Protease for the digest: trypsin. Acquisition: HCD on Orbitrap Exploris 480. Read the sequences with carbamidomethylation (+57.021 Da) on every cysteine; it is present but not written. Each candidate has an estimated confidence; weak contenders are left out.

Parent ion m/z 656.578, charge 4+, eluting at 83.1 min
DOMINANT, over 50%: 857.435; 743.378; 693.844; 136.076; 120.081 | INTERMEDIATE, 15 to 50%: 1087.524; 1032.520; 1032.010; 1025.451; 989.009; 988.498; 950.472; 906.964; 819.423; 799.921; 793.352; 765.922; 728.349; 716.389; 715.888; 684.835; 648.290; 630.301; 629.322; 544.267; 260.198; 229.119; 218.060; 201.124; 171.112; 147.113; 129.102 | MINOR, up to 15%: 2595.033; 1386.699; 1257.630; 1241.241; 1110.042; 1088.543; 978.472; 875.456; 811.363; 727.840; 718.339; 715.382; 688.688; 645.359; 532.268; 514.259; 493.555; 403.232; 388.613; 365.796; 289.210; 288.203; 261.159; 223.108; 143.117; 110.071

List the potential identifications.
1. LGEGGFSYVDLVEGLHDGHFYALK [very high, 99%]

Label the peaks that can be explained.
147.113	y1 +K
260.198	y2 +L
950.472	y8
1087.524	y9 +H
544.267	y9++
1257.630	y11 +GL
629.322	y11++
1386.699	y12 +E
693.844	y12++
743.378	y13++ +V
799.921	y14++ +L
857.435	y15++ +D
906.964	y16++ +V
988.498	y17++ +Y
1032.010	y18++ +S
171.112	b2 +LG
648.290	b7
811.363	b8 +Y
1025.451	b10 +VD
129.102	y1-H2O
684.835	y12-H2O++
793.352	b8-H2O
143.117	a2
201.124	int. DL-CO
229.119	int. DL
110.071	Imm-H
120.081	Imm-F
136.076	Imm-Y
989.009	y17++ iso1
1032.520	y18++ iso1

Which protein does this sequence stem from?
Serine/threonine-protein kinase 16 (Stk16, O88697), residues 26 to 49.